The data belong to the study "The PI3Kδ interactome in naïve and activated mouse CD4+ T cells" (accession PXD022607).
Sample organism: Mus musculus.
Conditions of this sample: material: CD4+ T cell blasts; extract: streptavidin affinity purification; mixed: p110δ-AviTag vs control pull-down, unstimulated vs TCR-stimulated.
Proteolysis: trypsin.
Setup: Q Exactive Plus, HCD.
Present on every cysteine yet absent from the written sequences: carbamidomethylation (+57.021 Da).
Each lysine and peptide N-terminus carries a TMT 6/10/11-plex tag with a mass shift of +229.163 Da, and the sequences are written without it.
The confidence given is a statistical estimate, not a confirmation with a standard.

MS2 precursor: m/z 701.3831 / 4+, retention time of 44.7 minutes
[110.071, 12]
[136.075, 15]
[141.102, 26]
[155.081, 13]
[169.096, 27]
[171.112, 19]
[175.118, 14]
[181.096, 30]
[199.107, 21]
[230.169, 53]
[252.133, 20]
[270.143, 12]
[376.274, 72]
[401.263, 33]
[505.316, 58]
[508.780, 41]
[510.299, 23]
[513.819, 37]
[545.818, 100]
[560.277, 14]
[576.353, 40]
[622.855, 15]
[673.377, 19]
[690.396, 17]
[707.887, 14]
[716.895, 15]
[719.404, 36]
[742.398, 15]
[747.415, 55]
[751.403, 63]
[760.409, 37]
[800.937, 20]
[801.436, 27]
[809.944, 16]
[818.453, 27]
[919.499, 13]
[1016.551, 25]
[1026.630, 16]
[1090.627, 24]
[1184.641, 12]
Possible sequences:
1. VKDM[Oxidation]AAPGTSSVPAPTAGNAEK | 0.99
Modifications: oxidation on M4
Formula: C112[13C]12H207N28[15N]3O39S
Species: Mus musculus
Annotation: 141.102 (AP-CO internal) | 155.081 (PG internal) | 169.096 (AP internal) | 171.112 (PT-CO internal) | 181.096 (PT-H2O internal) | 199.107 (PT internal) | 230.169 (whole tag) | 252.133 (APT-H2O internal) | 270.143 (APT internal) | 376.274 (y1) | 401.263 (b3²⁺) | 505.316 (y2) | 508.780 (y8²⁺) | 510.299 (b5²⁺) | 545.818 (b6²⁺) | 576.353 (y3) | 622.855 (b8²⁺) | 673.377 (b9²⁺) | 690.396 (y4) | 707.887 (b10-H2O²⁺) | 716.895 (b10²⁺) | 747.415 (y5) | 751.403 (b11-H2O²⁺) | 760.409 (b11²⁺) | 800.937 (b12-H2O²⁺) | 801.436 (b12-H2O²⁺ isotope) | 809.944 (b12²⁺) | 818.453 (y6) | 919.499 (y7) | 1016.551 (y8) | 1026.630 (b6-CH4SO) | 1090.627 (b6) | 1184.641 (y10)